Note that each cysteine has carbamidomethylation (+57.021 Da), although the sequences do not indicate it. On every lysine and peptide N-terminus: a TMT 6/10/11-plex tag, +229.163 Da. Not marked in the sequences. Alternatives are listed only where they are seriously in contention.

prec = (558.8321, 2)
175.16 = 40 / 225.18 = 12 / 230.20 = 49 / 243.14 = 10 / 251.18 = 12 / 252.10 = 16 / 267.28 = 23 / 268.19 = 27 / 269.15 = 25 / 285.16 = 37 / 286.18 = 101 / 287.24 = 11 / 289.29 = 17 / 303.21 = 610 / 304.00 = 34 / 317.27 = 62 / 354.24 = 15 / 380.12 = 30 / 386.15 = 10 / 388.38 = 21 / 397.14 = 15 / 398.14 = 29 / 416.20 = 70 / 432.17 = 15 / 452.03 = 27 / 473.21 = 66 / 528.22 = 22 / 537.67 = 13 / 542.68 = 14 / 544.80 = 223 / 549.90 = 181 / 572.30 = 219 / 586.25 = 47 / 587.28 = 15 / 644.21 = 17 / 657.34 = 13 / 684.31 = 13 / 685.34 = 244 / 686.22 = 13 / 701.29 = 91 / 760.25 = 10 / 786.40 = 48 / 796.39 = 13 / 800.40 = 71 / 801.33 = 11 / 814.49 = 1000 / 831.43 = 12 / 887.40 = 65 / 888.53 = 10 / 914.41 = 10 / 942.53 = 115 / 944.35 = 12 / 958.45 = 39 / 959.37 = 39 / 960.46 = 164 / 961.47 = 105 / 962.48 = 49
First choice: SVGVLEQR
Confidence: secure, 99%
Molecular formula: C45[13C]4H86N13[15N]O15; Error: -0.5 ppm; Intensity explained: 71%; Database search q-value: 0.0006; Protein match: Alpha-actinin A (PAPYR_10900, A0ABQ8U4V7); Species: Paratrimastix pyriformis; Observed mass: 1115.650 Da; Stretches of unproven order: none
Marked peaks: y1 = 175.16 | y2-H2O = 285.16 | y2-NH3 = 286.18 | y2 = 303.21 | b1 = 317.27 | a2 = 388.38 | b2-H2O = 398.14 | b2 = 416.20 | b3 = 473.21 | y4-NH3 = 528.22 | precursor-H2O 2+ = 549.90 | b4 = 572.30 | b5 = 685.34 | b5 iso1 = 686.22 | y6 = 701.29 | a6 = 786.40 | y7 = 800.40 | y7 iso1 = 801.33 | b6 = 814.49 | b7 = 942.53

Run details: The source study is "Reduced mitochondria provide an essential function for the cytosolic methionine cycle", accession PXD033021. The analysed material came from Paratrimastix pyriformis. Conditions of this sample: material: cells; tmt channels: differential centrifugation subcellular fractions (LOPIT). Proteolysis was carried out with trypsin. The instrument in this experiment was Orbitrap Fusion; ions were fragmented by CID. Fragment masses are of low resolution, good to about 0.5 m/z.